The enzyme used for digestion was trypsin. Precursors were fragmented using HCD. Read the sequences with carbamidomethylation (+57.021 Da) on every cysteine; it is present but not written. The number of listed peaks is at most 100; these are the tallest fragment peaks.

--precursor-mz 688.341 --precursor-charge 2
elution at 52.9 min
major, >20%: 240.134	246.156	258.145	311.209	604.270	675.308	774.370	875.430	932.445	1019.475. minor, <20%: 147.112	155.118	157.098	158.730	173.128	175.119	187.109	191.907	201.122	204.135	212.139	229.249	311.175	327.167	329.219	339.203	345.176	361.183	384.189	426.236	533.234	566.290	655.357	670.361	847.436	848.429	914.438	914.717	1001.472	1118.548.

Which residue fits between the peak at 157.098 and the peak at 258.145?
The gap comes to 101.047. The residue that fits is threonine (T), residue mass 101.048.

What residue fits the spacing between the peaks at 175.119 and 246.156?
The spacing comes out at 71.037. That corresponds to alanine (A), residue mass 71.037.

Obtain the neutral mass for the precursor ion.
1374.667 Da, which is the difference m/z − 1.00728 multiplied by 2.

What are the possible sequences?
VGTVSGTVAAGDDAR [high]

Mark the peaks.
b2: 157.098
int. TV-CO: 173.128
y1: 175.119
int. VS: 187.109
int. TV: 201.122
b3-H2O: 240.134
y2: 246.156
b3: 258.145
b4-H2O: 339.203
int. GTVS: 345.176
y3: 361.183
b5-H2O: 426.236
y5: 533.234
y6: 604.270
y7: 675.308
y8: 774.370
y9: 875.430
y10-H2O: 914.438
y10: 932.445
y11-H2O: 1001.472
y11: 1019.475
y12: 1118.548

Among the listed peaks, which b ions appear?
b2 and b3.

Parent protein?
Peptidase S74 domain-containing protein (B9G79_06460, A0A1Z3N6Z1, Bdellovibrio bacteriovorus), residues 227 to 241.

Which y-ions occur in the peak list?
y1, y2, y3, y5, y6, y7, y8, y9, y10, y11 and y12.

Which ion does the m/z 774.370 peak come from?
m/z 774.370 is y8: the last 8 residues (VAAGDDAR), charge 1+.